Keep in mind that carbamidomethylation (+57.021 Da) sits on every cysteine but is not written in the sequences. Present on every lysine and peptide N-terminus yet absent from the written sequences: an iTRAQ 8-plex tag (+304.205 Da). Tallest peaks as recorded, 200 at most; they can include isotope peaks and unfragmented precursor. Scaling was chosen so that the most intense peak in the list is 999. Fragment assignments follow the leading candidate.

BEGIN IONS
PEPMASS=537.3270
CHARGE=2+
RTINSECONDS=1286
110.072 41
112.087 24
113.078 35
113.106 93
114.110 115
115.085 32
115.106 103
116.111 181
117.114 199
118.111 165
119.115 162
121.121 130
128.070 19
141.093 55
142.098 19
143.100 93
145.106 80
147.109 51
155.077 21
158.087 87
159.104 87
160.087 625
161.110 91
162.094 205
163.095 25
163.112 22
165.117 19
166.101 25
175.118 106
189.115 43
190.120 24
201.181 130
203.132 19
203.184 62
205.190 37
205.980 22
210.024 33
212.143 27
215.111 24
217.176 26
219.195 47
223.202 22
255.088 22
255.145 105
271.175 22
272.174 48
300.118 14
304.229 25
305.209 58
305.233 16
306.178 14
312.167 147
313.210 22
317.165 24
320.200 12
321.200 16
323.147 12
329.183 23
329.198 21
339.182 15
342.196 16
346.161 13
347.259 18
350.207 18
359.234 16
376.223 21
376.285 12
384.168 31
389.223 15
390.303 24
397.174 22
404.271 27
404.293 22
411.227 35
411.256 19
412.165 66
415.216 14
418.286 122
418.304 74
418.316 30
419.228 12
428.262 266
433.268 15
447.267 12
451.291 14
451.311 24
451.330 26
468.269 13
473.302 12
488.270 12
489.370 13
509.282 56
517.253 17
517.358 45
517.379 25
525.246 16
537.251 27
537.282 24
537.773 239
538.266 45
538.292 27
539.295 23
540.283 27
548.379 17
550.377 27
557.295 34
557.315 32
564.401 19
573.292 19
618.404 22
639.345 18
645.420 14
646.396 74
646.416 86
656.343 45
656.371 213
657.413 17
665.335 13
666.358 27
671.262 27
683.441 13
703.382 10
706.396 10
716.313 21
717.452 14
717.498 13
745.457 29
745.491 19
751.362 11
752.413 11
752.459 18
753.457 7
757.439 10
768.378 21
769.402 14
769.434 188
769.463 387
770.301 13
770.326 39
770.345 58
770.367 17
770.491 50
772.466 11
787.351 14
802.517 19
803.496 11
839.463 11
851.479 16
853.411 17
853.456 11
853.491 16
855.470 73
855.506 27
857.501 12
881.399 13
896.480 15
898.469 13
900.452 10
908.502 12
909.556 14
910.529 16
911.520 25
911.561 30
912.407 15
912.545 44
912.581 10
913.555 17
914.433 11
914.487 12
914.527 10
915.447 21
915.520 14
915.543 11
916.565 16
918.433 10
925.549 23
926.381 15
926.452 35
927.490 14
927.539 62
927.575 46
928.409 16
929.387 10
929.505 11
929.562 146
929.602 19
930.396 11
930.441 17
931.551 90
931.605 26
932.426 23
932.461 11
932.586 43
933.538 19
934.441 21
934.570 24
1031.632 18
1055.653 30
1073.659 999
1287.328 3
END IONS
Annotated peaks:
175.118  y1
272.174  y2
329.198  y3
428.262  y4
557.295  y5
656.371  y6
418.304  b1
517.358  b2
646.416  b3
745.491  b4
255.145  y2-NH3
312.167  y3-NH3
411.227  y4-NH3
540.283  y5-NH3
639.345  y6-NH3
390.303  a1
489.370  a2
618.404  a3
112.087  imm. R-NH3
113.106  reporter ion
114.110  reporter ion
115.106  reporter ion
116.111  reporter ion
117.114  reporter ion
118.111  reporter ion
119.115  reporter ion
121.121  reporter ion
Best match: IVEVGPR
ID confidence: 0.90
Next best: none in contention
Mods: only the fixed ones
Monoisotopic mass: 1072.6547 Da
Precursor mass error: -14.2 ppm
Matched intensity: 26%
Stretches of unproven order: none

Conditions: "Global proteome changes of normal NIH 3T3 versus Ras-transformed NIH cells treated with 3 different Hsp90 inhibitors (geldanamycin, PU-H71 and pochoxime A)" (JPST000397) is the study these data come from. Sample organism: Mus musculus. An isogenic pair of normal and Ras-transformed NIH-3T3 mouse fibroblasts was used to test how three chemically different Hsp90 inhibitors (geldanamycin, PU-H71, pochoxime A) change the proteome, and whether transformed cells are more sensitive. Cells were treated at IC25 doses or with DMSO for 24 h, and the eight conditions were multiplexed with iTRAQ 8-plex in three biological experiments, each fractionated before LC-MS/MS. Conditions of this sample: material: cultured fibroblast cells; time: 24 h treatment; medium: DMEM with 10% fetal bovine serum; mixed in run: normal NIH-3T3 and Ras-transformed NIH-3T3 cells treated with vehicle (DMSO), geldanamycin, PU-H71 or pochoxime A. The proteins underwent trypsin digestion. Spectra were acquired on TripleTOF 5600.